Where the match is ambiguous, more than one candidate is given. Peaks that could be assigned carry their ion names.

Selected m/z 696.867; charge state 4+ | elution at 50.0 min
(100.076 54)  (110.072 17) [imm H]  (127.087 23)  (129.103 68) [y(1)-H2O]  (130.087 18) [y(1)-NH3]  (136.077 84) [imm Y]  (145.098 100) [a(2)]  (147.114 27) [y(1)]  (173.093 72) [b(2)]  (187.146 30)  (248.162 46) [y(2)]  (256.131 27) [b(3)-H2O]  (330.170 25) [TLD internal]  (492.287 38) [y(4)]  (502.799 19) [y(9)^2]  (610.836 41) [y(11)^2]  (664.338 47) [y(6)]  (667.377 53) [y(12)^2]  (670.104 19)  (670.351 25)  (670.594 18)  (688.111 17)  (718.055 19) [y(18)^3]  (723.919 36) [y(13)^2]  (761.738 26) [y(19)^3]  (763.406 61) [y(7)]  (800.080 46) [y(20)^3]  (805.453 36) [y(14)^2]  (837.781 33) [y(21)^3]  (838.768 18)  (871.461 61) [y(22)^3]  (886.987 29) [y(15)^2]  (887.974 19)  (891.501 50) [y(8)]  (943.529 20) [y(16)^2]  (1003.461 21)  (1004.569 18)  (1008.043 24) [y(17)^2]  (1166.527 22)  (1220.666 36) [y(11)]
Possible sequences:
1. ATTLDMHELYYLLSEIKVGDIMTK | secure
Mods: none
Chemical formula: C125H202N28O39S2
Theoretical neutral mass: 2783.4125 Da
Matched intensity: 80%
Precursor neutral mass: 2783.439 Da
Residues the ladder does not order: A1-T2, S14-E15, G19-D20, I21-M22

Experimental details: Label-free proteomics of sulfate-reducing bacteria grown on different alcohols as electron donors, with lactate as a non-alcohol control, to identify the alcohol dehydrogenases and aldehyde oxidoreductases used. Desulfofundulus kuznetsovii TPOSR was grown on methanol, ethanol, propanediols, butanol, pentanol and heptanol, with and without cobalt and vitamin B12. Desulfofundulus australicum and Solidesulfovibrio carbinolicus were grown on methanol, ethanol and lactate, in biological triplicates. Proteolysis was carried out with trypsin. Instrument and fragmentation method: Orbitrap Exploris 480, HCD.